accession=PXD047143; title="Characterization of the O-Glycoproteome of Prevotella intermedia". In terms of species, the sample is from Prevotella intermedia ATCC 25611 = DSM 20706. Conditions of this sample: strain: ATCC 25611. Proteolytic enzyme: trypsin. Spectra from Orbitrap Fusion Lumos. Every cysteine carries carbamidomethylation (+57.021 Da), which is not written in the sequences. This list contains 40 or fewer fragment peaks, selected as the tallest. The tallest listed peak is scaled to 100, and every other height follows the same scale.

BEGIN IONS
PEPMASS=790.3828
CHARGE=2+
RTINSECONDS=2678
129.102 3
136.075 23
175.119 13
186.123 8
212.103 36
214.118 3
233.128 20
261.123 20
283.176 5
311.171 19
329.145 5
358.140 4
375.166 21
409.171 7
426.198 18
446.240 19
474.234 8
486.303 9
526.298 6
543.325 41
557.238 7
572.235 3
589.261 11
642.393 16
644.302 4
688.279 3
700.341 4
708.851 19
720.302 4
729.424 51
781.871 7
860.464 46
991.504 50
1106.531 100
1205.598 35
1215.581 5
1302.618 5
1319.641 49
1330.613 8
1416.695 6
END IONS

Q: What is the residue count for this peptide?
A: 14 residues long.

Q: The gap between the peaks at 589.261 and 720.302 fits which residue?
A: Gap of 131.041 observed, consistent with residue mass 131.040 for methionine (M).

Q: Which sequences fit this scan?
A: YPNVDMMSVGPTLR
Conf.: almost certain, 99%

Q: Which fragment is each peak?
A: imm(Y) at 136.075; y(1) at 175.119; int(NV-CO) at 186.123; int(PN) at 212.103; int(NV) at 214.118; a(2) at 233.128; b(2) at 261.123; int(PNV) at 311.171; int(NVD) at 329.145; b(3)-NH3 at 358.140; b(3) at 375.166; int(PNVD) at 426.198; a(4) at 446.240; b(4) at 474.234; y(4) at 486.303; y(5)-NH3 at 526.298; y(5) at 543.325; int(PNVDM) at 557.238; b(5)-NH3 at 572.235; b(5) at 589.261; y(6) at 642.393; int(PNVDMM) at 688.279; y(13)-NH3^2+ at 700.341; y(13)^2+ at 708.851; b(6) at 720.302; y(7) at 729.424; prec-NH3^2+ at 781.871; y(8) at 860.464; y(9) at 991.504; y(10) at 1106.531; y(11) at 1205.598; y(12)-NH3 at 1302.618; y(12) at 1319.641; y(13) at 1416.695

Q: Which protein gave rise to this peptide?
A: Cytosol non-specific dipeptidase (PIOMA14_II_0076, A0A0T7ANJ3), residues 502 to 515; it is shared, with other genes numbering 11.

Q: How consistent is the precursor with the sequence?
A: Theoretical m/z 790.3840; mass error -1.5 ppm.

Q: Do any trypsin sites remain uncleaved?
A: None were missed.

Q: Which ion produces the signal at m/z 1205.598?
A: The signal at m/z 1205.598 corresponds to y(11), namely the last 11 residues (VDMMSVGPTLR), charge 1+.